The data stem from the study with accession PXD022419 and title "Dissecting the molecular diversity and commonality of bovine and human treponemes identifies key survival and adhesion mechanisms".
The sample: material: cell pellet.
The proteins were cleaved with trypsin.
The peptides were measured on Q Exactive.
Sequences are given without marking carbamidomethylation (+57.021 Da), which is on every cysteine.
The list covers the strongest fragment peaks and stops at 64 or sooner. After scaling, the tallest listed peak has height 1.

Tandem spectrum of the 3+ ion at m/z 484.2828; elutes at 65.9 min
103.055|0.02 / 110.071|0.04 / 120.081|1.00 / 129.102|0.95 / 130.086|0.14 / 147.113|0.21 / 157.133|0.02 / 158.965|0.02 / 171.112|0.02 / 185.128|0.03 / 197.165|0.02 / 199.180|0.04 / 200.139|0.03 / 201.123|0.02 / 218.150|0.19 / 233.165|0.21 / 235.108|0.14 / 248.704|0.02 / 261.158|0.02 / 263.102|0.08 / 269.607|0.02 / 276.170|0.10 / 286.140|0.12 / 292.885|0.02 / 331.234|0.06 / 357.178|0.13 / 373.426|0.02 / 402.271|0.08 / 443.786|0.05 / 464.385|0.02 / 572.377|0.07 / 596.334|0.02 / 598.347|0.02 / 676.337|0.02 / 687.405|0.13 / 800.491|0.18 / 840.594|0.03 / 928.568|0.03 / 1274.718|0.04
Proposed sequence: LFDFKIDGIALAK - near certain
PTMs: none; Chemical formula: C70H111N15O18; Monoisotopic mass: 1449.8232 Da; Intensity explained: 90%; Bonds covered: 8 of 12; Source protein: Galactokinase (galK, A0A0B7GUW5); Residues the ladder does not order: L1-F2, D3-K5, G8-I9
Explained peaks: imm F = 120.081, y_1-H2O+ = 129.102, y_1-NH3+ = 130.086, y_1+ = 147.113, internal IA-CO = 157.133, internal GI = 171.112, internal IA = 185.128, y_2-H2O+ = 200.139, y_2-NH3+ = 201.123, y_2+ = 218.150, a_2+ = 233.165, internal FD-CO = 235.108, b_2+ = 261.158, internal FD = 263.102, internal FK = 276.170, internal IDG = 286.140, y_3+ = 331.234, internal DGIA = 357.178, y_4+ = 402.271, y_6+ = 572.377, y_7+ = 687.405, y_8+ = 800.491